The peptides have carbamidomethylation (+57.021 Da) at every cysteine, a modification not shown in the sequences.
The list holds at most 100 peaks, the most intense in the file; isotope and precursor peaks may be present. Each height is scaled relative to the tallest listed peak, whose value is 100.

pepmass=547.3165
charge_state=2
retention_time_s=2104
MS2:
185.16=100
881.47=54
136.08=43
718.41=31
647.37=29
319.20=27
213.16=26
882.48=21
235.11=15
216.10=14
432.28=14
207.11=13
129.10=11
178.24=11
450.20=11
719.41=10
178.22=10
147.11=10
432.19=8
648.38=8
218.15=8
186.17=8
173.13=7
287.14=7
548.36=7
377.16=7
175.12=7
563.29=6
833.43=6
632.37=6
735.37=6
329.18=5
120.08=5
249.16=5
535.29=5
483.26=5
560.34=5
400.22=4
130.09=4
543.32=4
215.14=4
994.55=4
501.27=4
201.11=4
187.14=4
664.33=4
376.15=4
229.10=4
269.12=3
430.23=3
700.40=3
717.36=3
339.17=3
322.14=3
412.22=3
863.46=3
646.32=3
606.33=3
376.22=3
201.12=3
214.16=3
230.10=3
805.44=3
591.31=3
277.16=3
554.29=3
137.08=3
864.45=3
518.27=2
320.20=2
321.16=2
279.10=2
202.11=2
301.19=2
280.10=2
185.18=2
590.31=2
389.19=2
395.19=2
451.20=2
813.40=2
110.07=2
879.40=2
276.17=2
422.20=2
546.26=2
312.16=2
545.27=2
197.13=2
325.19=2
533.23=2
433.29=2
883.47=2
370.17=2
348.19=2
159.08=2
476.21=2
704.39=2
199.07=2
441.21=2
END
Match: VIYASQITAK
Reliability: 0.99
Modified residues: none
Chemical formula: C50H84N12O15
Error: +0.5 ppm
Explained intensity: 74%
Backbone bonds with an ion: 9 of 9
Order not fixed by the main ion series: none
What each peak is:
185.16 → a(2)+
881.47 → y(8)+
136.08 → imm. Y
718.41 → y(7)+
647.37 → y(6)+
319.20 → y(3)+
213.16 → b(2)+
882.48 → y(8)+ iso1
235.11 → internal YA
216.10 → internal SQ
432.28 → y(4)+
207.11 → internal YA-CO
129.10 → y(1)-H2O+
450.20 → internal YASQ
719.41 → y(7)+ iso1
147.11 → y(1)+
648.38 → y(6)+ iso1
218.15 → y(2)+
186.17 → a(2)+ iso1
287.14 → internal ASQ
329.18 → internal SQI
249.16 → internal IY-CO
560.34 → y(5)+
400.22 → internal ASQI
130.09 → y(1)-NH3+
543.32 → y(5)-NH3+
215.14 → internal IT
994.55 → y(9)+
187.14 → internal IT-CO
269.12 → internal ASQ-H2O
430.23 → internal SQIT
700.40 → y(7)-H2O+
322.14 → internal YAS
863.46 → y(8)-H2O+
376.22 → b(3)+
201.12 → y(2)-NH3+
277.16 → internal IY
137.08 → imm. Y iso1
864.45 → y(8)-NH3+
320.20 → y(3)+ iso1
301.19 → y(3)-H2O+
451.20 → internal YASQ iso1
197.13 → internal IT-H2O
433.29 → y(4)+ iso1
348.19 → internal IYA
159.08 → internal AS

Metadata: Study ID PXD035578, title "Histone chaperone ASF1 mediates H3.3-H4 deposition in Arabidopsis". This sample is of Arabidopsis thaliana origin. The proteins were cleaved with trypsin. Ions fragmented via HCD.